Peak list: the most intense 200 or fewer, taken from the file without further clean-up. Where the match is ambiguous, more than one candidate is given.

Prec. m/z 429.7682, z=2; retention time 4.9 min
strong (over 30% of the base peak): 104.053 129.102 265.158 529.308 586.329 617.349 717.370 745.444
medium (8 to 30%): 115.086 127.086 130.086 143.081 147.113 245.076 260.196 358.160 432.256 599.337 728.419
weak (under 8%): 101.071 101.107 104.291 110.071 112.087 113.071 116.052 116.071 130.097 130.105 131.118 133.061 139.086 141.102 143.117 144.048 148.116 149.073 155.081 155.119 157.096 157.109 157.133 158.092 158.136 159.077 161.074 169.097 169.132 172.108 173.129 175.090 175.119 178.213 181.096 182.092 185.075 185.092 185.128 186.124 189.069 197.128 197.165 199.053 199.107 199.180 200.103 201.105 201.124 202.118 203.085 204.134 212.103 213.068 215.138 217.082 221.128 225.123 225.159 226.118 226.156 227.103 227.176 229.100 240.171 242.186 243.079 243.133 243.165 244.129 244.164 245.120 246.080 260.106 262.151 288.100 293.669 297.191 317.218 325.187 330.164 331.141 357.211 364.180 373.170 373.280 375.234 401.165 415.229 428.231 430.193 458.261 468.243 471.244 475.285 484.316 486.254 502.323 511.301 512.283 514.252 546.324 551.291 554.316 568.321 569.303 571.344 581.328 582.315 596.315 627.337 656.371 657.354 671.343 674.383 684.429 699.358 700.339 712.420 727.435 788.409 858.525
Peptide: LKDELLK
Confidence: 0.60
Other possibilities: LKDEILK, probability 0.35
Peak annotations for the first candidate: imm. K at 101.107, y1-H2O at 129.102, y1-NH3 at 130.086, y1-H2O iso1 at 130.105, y1 at 147.113, y1 iso1 at 148.116, b2-NH3 at 225.159, b2 at 242.186, y2 at 260.196, b3 at 357.211, int DEL at 358.160, int KDE at 373.170, y3 at 373.280, a4 at 458.261, b4-H2O at 468.243, int DELL at 471.244, y4-H2O at 484.316, b4 at 486.254, y4 at 502.323, a5 at 571.344, b5-H2O at 581.328, b5-NH3 at 582.315, b5 at 599.337, y5 at 617.349, a6 at 684.429, b6 at 712.420, y6-H2O at 727.435, y6-NH3 at 728.419, y6 at 745.444, parent at 858.525

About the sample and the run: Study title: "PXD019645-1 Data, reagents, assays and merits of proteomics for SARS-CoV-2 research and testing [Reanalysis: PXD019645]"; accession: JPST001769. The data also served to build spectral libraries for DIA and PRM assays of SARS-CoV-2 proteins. The proteins were cleaved with trypsin. For these measurements the instrument was Orbitrap Fusion Lumos.